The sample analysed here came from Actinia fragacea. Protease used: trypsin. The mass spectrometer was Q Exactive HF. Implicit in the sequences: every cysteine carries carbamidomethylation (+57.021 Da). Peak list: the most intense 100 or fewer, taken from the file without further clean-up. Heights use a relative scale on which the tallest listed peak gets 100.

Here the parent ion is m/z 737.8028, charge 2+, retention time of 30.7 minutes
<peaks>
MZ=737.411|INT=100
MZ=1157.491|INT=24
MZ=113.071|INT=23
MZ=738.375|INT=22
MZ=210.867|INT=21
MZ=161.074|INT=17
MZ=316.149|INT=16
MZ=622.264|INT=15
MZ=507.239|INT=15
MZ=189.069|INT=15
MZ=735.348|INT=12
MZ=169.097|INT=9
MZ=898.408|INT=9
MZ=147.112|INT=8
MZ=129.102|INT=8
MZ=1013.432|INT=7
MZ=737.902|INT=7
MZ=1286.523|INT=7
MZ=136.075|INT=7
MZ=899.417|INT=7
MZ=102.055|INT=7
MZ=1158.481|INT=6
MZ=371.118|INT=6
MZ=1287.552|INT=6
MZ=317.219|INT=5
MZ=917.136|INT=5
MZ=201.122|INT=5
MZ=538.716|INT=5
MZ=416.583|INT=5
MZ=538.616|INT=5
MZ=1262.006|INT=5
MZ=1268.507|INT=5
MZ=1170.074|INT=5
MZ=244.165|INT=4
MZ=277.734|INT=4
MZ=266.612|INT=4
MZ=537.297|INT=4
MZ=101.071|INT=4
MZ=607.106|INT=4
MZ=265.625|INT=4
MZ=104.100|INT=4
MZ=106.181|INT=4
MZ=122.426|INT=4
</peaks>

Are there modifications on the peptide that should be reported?
No modification to report.

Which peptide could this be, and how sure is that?
GMEGSDYLDGSESK [very high]

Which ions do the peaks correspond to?
  102.055 imm E
  129.102 y(1)-H2O
  136.075 imm Y
  147.112 y(1)
  161.074 a(2)
  189.069 b(2)
  507.239 y(5)
  622.264 y(6)
  735.348 y(7)
  898.408 y(8)
  899.417 y(8)+i
  1013.432 y(9)
  1157.491 y(11)
  1268.507 y(12)-H2O
  1286.523 y(12)